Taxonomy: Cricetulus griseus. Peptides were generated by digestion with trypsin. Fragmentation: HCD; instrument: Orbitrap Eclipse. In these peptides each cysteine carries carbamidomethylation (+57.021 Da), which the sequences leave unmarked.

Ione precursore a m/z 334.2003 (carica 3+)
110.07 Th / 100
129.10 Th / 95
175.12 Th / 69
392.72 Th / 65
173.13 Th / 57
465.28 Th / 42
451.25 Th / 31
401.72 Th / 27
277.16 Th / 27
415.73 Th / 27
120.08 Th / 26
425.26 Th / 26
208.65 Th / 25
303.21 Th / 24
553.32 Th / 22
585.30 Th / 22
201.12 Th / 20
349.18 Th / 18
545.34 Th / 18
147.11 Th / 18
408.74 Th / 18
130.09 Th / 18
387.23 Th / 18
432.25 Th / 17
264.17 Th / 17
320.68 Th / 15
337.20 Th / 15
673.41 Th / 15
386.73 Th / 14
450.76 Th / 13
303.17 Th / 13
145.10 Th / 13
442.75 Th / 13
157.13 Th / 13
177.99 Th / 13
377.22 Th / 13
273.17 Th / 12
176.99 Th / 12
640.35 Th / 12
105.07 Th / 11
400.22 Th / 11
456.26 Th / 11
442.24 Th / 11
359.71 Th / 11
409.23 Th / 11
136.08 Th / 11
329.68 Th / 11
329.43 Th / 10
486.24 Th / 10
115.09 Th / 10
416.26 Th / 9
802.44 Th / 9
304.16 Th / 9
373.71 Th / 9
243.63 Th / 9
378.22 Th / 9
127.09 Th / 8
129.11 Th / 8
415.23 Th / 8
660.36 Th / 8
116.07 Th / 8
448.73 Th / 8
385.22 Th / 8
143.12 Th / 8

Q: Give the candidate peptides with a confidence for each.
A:
#1 ALRDELKR, almost certain, 99%

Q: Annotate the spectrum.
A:
ion	m/z
y1	175.12
y2	303.21
y3²⁺	208.65
y4	545.34
y4²⁺	273.17
y5	660.36
y6²⁺	408.74
y7²⁺	465.28
b4	456.26
b5	585.30
y4-H2O²⁺	264.17
y6-NH3²⁺	400.22
a2	157.13
internal-LRD	385.22
Imm-R	129.11

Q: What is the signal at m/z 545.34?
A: m/z 545.34 is identified as y4, representing the last 4 residues (ELKR), charge 1+.

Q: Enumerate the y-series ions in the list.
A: y1, y2, y3, y4, y5, y6 and y7.